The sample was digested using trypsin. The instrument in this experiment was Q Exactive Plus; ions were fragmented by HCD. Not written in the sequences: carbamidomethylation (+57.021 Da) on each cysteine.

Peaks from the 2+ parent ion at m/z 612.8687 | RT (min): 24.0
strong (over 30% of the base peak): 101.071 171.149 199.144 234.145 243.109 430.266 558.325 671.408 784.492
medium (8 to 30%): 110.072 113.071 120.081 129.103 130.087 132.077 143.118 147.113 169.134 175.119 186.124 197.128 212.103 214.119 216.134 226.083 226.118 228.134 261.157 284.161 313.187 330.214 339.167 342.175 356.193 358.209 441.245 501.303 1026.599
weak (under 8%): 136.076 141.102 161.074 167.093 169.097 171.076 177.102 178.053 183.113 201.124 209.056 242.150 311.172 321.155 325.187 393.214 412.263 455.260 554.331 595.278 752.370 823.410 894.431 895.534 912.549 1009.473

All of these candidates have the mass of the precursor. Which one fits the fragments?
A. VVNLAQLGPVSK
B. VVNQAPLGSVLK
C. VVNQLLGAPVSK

Pick C, VVNQLLGAPVSK. b and y ions matched to peaks: 7 for A, 7 for B and 13 for C.

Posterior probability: 0.99
Ion assignments: 147.113 y1, 234.145 y2, 430.266 y4, 501.303 y5, 558.325 y6, 671.408 y7, 784.492 y8, 912.549 y9, 1026.599 y10, 199.144 b2, 313.187 b3, 441.245 b4, 554.331 b5, 129.103 y1-H2O, 130.087 y1-NH3, 216.134 y2-H2O, 171.149 a2, 141.102 int. AP-CO, 169.097 int. AP, 169.134 int. PV-CO, 186.124 int. VN-CO, 197.128 int. PV, 214.119 int. VN, 226.118 int. GAP, 242.150 int. QL, 243.109 int. NQ, 284.161 int. PVS, 325.187 int. GAPV, 342.175 int. VNQ, 356.193 int. NQL, 455.260 int. VNQL, 101.071 immonium Q